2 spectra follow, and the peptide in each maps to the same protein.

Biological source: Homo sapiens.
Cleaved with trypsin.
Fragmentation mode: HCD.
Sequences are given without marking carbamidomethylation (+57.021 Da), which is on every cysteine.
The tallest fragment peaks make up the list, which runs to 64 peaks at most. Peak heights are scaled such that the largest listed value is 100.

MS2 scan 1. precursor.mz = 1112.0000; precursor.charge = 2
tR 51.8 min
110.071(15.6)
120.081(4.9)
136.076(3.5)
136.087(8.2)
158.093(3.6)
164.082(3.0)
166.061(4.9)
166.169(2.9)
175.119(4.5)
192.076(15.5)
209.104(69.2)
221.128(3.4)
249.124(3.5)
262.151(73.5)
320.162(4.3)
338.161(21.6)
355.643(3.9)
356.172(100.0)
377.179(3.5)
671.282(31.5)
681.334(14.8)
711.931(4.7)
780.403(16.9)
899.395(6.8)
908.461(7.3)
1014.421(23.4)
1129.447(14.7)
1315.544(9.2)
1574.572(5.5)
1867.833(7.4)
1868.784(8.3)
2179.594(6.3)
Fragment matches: y1 +R = 175.119, y2 +S = 262.151, y3 +D = 377.179, y5 +YM = 671.282, y7 +LD = 899.395, y8 +D = 1014.421, y9 +N[Deamidated] = 1129.447, y15 = 1867.833, b2 +AH = 209.104, b3 +F = 356.172, b6 +PLD = 681.334, b7 +V = 780.403, b8 +Q = 908.461, y1-17 = 158.093, b3-18 = 338.161, imm(H) = 110.071, imm(F) = 120.081, imm(Y) = 136.076
Match: AHFPLDVQWN[Deamidated]DLDYMDSR
Reliability: 90%

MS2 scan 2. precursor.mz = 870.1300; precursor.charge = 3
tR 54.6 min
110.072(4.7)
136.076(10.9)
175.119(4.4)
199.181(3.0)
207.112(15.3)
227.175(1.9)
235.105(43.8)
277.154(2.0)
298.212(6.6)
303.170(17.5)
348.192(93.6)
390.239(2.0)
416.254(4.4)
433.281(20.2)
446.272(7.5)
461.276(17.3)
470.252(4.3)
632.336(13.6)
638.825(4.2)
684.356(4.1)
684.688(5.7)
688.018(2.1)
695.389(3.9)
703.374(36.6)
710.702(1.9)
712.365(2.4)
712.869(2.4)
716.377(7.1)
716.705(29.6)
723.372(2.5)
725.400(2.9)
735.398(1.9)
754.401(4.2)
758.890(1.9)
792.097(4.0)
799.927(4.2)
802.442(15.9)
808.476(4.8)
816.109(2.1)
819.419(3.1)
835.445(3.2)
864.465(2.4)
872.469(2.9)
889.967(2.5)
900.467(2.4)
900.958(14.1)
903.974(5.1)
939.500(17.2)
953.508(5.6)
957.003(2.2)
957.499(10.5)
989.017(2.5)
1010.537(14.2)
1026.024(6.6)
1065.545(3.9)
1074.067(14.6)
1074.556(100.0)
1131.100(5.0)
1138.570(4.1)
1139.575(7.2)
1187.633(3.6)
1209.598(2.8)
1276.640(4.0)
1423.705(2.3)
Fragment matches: y1 +R = 175.119, y4 +TVA = 446.272, y6 +GE = 632.336, y7 +A = 703.374, y8 +V = 802.442, y9 +H = 939.500, y9^2 = 470.252, y10 +A = 1010.537, y11 +Q[Deamidated] = 1139.575, y12 +H = 1276.640, y12^2 = 638.825, y13 +F = 1423.705, y13^2 = 712.365, y15^2 +TL = 819.419, y16^2 +Y = 900.958, y17^2 +L = 957.499, y18^2 +H = 1026.024, y19^2 +P = 1074.556, y20^2 +L = 1131.100, y20^3 = 754.401, y21^2 +L = 1187.633, y21^3 = 792.097, b2 +YA = 235.105, b3 +L = 348.192, b4 +L = 461.276, b6 +PH = 695.389, b7 +L = 808.476, b12^2 = 735.398, b13^2 +Q[Deamidated] = 799.927, b14^2 +A = 835.445, b15^2 +H = 903.974, b16^2 +V = 953.508, b17^2 +A = 989.017, y19-18^2 = 1065.545, a2 = 207.112, a4 = 433.281, precursor-17^3 = 864.465, internal LL-28 = 199.181, internal LL = 227.175, internal LY = 277.154, internal ALL = 298.212, internal PHLYTL = 725.400, imm(H) = 110.072, imm(Y) = 136.076, y13^2 13C = 712.869
Match: YALLPHLYTLFHQ[Deamidated]AHVAGETVAR
Reliability: 99%

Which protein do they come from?
Lysosomal alpha-glucosidase (GAA, P10253).

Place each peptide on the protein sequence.
AHFPLDVQWNDLDYMDSR (394-411), YALLPHLYTLFHQAHVAGETVAR (703-725).

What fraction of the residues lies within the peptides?
Sequence coverage: 41/952 residues, 4%.